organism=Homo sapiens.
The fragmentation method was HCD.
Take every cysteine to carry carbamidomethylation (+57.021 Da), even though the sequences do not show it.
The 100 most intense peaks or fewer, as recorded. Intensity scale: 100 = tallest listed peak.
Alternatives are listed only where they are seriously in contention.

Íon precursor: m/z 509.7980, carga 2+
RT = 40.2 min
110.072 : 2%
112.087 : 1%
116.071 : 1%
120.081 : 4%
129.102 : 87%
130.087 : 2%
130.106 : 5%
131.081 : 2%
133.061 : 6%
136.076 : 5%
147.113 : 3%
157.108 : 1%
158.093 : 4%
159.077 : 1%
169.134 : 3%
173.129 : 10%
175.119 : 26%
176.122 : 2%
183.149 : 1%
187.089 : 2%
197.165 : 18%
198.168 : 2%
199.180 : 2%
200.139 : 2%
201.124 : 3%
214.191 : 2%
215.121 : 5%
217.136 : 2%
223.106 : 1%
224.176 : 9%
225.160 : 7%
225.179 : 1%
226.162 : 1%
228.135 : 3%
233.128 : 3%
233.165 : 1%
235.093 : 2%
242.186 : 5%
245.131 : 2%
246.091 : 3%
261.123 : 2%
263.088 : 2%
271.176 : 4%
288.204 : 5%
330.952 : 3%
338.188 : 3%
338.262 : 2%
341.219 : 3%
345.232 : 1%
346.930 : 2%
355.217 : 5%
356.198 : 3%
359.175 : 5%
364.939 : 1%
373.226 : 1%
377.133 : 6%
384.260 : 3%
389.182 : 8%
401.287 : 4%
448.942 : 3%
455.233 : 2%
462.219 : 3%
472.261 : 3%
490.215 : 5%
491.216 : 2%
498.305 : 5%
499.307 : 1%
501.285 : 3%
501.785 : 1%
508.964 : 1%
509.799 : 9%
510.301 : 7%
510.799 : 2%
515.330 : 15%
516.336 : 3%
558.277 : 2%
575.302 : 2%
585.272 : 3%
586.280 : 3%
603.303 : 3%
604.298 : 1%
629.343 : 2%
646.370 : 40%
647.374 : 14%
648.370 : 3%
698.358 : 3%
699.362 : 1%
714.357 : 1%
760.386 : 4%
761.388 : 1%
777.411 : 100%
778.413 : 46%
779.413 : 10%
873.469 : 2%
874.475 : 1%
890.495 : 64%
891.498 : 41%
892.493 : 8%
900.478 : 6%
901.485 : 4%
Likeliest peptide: KLMMNLLR - 0.99
PTMs: none
Elemental formula: C44H83N13O10S2
Error: -1.3 ppm
Observed mass: 1017.581 Da
Order taken from the database: none
Peak annotations:
mz,ion
112.087,imm. R-NH3
157.108,y1-H2O
158.093,y1-NH3
175.119,y1
176.122,y1 13C
200.139,internal NL-CO
214.191,a2
217.136,internal LM-CO
224.176,b2-H2O
225.160,b2-NH3
225.179,b2-H2O 13C
226.162,b2-NH3 13C
228.135,internal NL
235.093,internal MM-CO
242.186,b2
245.131,internal LM
246.091,internal MN
263.088,internal MM
271.176,y2-NH3
288.204,y2
341.219,internal NLL
345.232,a3
355.217,b3-H2O
356.198,b3-NH3
359.175,internal MNL
373.226,b3
377.133,internal MMN
384.260,y3-NH3
401.287,y3
472.261,internal MNLL
490.215,internal LMMN
491.216,internal LMMN 13C
498.305,y4-NH3
499.307,y4-NH3 13C
501.285,p-NH3(2+)
501.785,p-NH3(2+) 13C
509.799,p(2+)
510.301,p(2+) 13C
510.799,p(2+) 13C2
515.330,y4
516.336,y4 13C
629.343,y5-NH3
646.370,y5
647.374,y5 13C
760.386,y6-NH3
761.388,y6-NH3 13C
777.411,y6
778.413,y6 13C
779.413,y6 13C2
873.469,y7-NH3
874.475,y7-NH3 13C
890.495,y7
891.498,y7 13C
892.493,y7 13C2